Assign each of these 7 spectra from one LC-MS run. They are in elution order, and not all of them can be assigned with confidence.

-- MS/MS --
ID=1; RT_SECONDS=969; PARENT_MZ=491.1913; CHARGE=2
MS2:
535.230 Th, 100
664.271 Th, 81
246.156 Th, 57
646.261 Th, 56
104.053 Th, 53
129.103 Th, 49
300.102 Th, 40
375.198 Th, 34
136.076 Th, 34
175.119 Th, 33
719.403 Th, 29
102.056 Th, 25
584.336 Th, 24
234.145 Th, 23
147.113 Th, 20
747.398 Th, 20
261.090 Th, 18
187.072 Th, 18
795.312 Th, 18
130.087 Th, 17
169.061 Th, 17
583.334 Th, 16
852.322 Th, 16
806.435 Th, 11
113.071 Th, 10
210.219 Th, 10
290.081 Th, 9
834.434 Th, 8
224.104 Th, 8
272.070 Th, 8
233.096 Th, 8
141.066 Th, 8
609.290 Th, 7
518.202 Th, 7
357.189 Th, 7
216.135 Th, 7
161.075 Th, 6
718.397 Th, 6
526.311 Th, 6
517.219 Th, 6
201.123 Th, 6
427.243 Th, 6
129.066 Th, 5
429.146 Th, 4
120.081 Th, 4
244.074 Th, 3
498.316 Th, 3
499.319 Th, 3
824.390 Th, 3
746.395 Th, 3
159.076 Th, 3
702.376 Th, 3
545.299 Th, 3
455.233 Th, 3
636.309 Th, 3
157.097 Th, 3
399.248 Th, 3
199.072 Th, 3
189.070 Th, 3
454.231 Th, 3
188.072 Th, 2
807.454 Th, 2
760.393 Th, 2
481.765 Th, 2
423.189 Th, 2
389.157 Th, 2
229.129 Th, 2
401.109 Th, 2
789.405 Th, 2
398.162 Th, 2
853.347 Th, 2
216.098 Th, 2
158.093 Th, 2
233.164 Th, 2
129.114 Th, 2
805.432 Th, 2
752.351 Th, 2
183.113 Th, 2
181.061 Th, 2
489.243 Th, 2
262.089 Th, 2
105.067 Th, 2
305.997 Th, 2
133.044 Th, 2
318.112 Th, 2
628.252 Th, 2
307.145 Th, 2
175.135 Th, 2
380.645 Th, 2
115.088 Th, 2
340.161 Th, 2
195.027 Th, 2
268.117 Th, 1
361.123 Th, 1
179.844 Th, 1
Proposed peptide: EGMEC[Carbamidomethyl]EAR [99%]
Bond coverage: 6 of 7
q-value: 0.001
Termini: one end was not made by the enzyme
Residues whose order the peaks leave open: E1-G2
Matched peaks: y1 = 175.119; y2 = 246.156; y3 = 375.198; y4 = 535.230; y4++ = 268.117; y5 = 664.271; y6 = 795.312; y6++ = 398.162; b2 = 187.072; b3 = 318.112; y1-NH3 = 158.093; y2-NH3 = 229.129; y3-H2O = 357.189; y4-H2O = 517.219; y4-NH3 = 518.202; y5-H2O = 646.261; y6-H2O++ = 389.157; b2-H2O = 169.061; b3-H2O = 300.102; b4-H2O = 429.146; a1 = 102.056; a2 = 159.076; GM-CO internal = 161.075; GM internal = 189.070; ME-CO internal = 233.096; ME internal = 261.090; EC[Carbamidomethyl]-H2O internal = 272.070; EC[Carbamidomethyl] internal = 290.081; imm M = 104.053; imm R = 129.114; imm C(cam) = 133.044

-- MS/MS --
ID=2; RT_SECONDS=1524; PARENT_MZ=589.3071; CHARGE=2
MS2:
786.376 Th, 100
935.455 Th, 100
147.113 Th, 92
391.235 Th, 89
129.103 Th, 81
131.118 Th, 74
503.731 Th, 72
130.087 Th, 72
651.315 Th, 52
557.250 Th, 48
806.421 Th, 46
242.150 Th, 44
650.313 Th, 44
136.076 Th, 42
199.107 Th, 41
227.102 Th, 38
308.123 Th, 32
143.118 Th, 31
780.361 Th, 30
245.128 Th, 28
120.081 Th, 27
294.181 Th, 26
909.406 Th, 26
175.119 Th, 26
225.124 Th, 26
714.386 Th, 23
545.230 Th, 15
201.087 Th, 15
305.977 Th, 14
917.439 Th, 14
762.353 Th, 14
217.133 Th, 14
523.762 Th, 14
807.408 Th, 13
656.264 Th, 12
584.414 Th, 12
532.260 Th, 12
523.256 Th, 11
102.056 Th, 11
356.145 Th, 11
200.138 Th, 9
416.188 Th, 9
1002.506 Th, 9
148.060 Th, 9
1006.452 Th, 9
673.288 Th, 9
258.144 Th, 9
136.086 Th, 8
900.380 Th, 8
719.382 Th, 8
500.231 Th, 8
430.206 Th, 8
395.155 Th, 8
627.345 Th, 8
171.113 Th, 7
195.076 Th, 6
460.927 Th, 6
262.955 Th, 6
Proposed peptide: LQESGRDPFK selected as M+1 [99%]
Bond coverage: 7 of 9
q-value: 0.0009
Residues whose order the peaks leave open: G5-D7
Matched peaks: y1 = 147.113; y2 = 294.181; y3 = 391.235; y6 = 719.382; y7 = 806.421; y8 = 935.455; y9++ = 532.260; b2 = 242.150; b7 = 786.376; y1-H2O = 129.103; y1-NH3 = 130.087; y8-H2O = 917.439; y9-H2O++ = 523.256; b2-NH3 = 225.124; PF-CO internal = 217.133; PF internal = 245.128; SGRD internal = 416.188; ESGR internal = 430.206; imm E = 102.056; imm F = 120.081; y9-H2O++ isotope = 523.762

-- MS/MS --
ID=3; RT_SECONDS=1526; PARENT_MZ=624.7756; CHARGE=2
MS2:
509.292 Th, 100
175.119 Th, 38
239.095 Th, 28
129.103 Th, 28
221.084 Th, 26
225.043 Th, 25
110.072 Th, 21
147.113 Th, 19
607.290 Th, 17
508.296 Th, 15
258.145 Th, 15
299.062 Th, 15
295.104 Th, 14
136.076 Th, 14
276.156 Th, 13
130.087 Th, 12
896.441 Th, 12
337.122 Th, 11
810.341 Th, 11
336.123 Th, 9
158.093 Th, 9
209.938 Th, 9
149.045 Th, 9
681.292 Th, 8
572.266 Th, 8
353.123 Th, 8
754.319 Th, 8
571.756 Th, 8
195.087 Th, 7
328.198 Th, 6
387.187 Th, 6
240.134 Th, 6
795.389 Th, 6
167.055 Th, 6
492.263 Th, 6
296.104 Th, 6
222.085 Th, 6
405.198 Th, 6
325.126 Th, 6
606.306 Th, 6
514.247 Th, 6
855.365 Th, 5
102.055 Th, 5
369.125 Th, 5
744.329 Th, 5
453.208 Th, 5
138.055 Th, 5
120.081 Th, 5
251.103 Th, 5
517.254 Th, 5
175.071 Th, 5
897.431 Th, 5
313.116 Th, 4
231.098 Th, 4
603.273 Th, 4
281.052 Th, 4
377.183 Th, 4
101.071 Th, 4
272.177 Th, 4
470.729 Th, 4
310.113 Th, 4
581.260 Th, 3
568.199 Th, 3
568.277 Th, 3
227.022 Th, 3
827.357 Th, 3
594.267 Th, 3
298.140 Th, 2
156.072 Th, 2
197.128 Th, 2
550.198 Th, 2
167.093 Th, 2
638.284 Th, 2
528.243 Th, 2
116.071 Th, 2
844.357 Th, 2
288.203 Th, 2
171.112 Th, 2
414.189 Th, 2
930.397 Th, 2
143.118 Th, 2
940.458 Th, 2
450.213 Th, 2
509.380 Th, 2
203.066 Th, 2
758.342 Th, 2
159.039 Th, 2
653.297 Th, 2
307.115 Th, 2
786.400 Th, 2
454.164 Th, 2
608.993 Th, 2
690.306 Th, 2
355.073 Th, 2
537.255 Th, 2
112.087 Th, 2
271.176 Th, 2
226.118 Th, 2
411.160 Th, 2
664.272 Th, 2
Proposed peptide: [Carbamyl]-DGHTNLYEEK [85%]
Bond coverage: 8 of 9
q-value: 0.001
Residues whose order the peaks leave open: N5-L6
Matched peaks: y1 = 147.113; y2 = 276.156; y3 = 405.198; y6 = 795.389; y7 = 896.441; y8++ = 517.254; b1 = 159.039; b3 = 353.123; b4 = 454.164; b6 = 681.292; b7 = 844.357; y1-H2O = 129.103; y1-NH3 = 130.087; y2-H2O = 258.145; y3-H2O = 387.187; y9-NH3++ = 537.255; b5-H2O = 550.198; b6-NH3 = 664.272; a3 = 325.126; a6 = 653.297; imm E = 102.055; imm H = 110.072; imm Y = 136.076

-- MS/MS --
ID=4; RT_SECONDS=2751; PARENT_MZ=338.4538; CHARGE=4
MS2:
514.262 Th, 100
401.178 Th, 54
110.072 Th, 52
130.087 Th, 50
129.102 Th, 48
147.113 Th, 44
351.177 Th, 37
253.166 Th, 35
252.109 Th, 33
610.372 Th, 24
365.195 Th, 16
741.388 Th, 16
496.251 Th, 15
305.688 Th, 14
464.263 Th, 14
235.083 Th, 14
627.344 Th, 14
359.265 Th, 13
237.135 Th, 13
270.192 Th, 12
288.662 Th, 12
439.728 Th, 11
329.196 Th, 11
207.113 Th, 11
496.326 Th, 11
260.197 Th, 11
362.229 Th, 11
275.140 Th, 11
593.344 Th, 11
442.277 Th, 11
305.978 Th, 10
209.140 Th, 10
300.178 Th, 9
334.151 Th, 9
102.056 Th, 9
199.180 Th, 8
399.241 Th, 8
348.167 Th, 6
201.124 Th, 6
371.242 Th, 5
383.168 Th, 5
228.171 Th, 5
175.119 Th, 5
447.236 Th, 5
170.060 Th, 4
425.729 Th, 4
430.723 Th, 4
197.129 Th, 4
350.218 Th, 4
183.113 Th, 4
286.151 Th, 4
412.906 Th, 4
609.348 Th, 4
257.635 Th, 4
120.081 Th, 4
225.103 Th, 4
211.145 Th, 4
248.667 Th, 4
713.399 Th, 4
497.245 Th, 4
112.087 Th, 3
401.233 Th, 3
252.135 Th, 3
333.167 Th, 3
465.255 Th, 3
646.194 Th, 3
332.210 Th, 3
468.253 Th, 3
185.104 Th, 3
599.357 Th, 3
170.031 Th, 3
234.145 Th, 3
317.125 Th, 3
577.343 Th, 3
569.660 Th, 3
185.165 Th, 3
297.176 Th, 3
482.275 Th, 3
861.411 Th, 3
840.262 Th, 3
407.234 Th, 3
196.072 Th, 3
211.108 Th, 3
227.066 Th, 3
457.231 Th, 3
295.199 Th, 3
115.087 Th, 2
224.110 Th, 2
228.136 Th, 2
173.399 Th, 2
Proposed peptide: IREDLINHVIK selected as M+1 [99%]
Bond coverage: 10 of 10
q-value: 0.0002
Residues whose order the peaks leave open: none
Matched peaks: y1 = 147.113; y2 = 260.197; y3 = 359.265; y4 = 496.326; y4++ = 248.667; y5 = 610.372; y5++ = 305.688; y6++ = 362.229; y10+++ = 412.906; b2 = 270.192; b3 = 399.241; b4 = 514.262; b4++ = 257.635; b5 = 627.344; y1-H2O = 129.102; y1-NH3 = 130.087; y5-NH3 = 593.344; y5-NH3++ = 297.176; b2-NH3 = 253.166; b4-H2O = 496.251; a3 = 371.242; HV-CO internal = 209.140; IN internal = 228.136; HV internal = 237.135; NH internal = 252.109; RE internal = 286.151; HVI internal = 350.218; NHV internal = 351.177; INH internal = 365.195; RED-H2O internal = 383.168; RED internal = 401.178; INHV internal = 464.263; imm E = 102.056; imm H = 110.072; imm R-NH3 = 112.087

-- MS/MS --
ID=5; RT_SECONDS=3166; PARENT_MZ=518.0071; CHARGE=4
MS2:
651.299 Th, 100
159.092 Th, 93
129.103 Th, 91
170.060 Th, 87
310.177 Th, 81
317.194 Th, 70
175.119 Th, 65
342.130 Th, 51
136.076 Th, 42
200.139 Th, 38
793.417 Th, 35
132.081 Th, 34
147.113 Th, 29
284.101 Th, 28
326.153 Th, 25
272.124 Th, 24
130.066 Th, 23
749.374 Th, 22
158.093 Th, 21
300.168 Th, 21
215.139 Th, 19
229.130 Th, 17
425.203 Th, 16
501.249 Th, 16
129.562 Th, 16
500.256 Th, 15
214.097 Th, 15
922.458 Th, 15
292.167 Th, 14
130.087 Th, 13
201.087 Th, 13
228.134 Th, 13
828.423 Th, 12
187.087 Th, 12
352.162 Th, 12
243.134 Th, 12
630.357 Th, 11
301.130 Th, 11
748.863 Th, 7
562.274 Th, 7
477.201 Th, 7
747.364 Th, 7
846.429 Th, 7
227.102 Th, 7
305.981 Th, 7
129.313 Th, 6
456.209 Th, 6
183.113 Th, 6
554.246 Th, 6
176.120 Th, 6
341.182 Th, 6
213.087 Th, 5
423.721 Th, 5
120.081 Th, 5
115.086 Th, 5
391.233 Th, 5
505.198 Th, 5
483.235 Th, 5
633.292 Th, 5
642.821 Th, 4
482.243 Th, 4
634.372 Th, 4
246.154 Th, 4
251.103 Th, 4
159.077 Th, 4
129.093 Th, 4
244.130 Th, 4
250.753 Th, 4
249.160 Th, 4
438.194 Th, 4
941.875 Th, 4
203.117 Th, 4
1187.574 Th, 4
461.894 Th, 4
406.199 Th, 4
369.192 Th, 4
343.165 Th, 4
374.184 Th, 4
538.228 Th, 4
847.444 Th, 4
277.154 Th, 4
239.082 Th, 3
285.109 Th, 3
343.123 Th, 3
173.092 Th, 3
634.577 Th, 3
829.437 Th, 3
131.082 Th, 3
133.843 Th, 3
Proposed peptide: WNLGTPDKDYKVPEDYK selected as M+1 [99%]
Bond coverage: 8 of 16
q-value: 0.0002
Residues whose order the peaks leave open: W1-N2, L3-T5, P6-D7, K8-V12
Matched peaks: y1 = 147.113; y2 = 310.177; y3 = 425.203; y4 = 554.246; y5 = 651.299; y5++ = 326.153; y10++ = 642.821; y12++ = 748.863; b2 = 301.130; y1-H2O = 129.103; y1-NH3 = 130.087; y2-H2O = 292.167; y5-H2O = 633.292; b2-NH3 = 284.101; b13-NH3++ = 749.374; PDK internal = 341.182; PED internal = 342.130; YKV internal = 391.233; PDKD internal = 456.209; PDKDYK internal = 747.364; imm Y = 136.076; imm W = 159.092

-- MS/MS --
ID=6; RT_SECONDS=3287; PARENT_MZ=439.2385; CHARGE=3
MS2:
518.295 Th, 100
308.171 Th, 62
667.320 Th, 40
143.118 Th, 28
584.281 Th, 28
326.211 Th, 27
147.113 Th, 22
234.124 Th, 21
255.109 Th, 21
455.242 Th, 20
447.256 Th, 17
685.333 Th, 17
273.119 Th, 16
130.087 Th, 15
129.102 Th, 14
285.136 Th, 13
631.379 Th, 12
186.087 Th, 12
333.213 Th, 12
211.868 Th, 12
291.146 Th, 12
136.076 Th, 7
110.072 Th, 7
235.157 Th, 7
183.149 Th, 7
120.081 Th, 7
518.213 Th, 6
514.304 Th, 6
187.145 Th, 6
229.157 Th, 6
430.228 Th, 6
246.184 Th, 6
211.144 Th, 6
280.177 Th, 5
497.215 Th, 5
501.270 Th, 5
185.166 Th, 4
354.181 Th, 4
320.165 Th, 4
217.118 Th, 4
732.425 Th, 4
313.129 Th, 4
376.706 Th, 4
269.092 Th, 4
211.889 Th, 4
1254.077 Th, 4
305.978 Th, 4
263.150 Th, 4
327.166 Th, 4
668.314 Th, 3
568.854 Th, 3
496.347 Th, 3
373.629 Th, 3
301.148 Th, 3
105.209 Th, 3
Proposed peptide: [Carbamidomethyl]-LHFETIANSVK [55%] or LH[Carbamidomethyl]FETIANSVK [20%]
Positional isomers that this scan does not fully resolve.
Matched peaks (first sequence): y1 = 147.113; y2 = 246.184; y3 = 333.213; y4 = 447.256; y5 = 518.295; y6 = 631.379; y7 = 732.425; b2 = 308.171; b3 = 455.242; b4 = 584.281; b5 = 685.333; y1-H2O = 129.102; y1-NH3 = 130.087; y2-NH3 = 229.157; y4-NH3 = 430.228; y5-NH3 = 501.270; b5-H2O = 667.320; a1 = 143.118; a2 = 280.177; AN internal = 186.087; ANS-H2O internal = 255.109; ANS internal = 273.119; HF internal = 285.136; imm H = 110.072; imm F = 120.081

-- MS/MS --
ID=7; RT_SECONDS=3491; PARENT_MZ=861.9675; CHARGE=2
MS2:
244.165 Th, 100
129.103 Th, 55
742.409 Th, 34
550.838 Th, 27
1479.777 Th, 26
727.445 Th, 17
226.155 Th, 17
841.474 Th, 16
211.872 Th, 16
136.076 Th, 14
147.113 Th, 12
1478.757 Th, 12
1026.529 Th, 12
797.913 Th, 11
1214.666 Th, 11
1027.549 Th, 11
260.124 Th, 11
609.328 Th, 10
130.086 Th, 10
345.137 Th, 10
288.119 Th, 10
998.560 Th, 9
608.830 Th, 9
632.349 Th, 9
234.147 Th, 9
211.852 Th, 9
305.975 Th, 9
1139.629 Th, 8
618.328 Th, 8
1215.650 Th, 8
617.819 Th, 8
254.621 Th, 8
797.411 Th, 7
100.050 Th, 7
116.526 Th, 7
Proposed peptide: KPEEVISHAVSGMLPK selected as M+1 [99%]
Bond coverage: 8 of 15
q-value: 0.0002
Residues whose order the peaks leave open: E3-V5, S7-V10, S11-G12, M13-L14
Matched peaks: y1 = 147.113; y2 = 244.165; y6 = 632.349; y10 = 1026.529; y11 = 1139.629; y15++ = 797.411; b2 = 226.155; b12++ = 617.819; b14 = 1478.757; y1-H2O = 129.103; y1-NH3 = 130.086; y14-NH3 = 1479.777; b12-H2O++ = 608.830; b12-H2O++ isotope = 609.328; y15++ isotope = 797.913

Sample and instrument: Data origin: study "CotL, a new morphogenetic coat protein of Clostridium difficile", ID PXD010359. The sample was sourced from Clostridioides difficile 630. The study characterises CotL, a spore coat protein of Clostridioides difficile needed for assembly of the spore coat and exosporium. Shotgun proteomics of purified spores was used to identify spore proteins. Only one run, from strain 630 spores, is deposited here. Spore protein pellets in 8 M urea/100 mM NH4HCO3, sonicated, reduced (TCEP), alkylated (iodoacetamide), digested with Lys-C then trypsin, C18 desalted; nLC-1000 coupled to Q Exactive HF, DDA. Sample conditions: strain: 630; material: spores; extract: total spore proteins, urea 8 M. Digestion was done with trypsin. Fragment spectra were generated by HCD and measured on Q Exactive HF.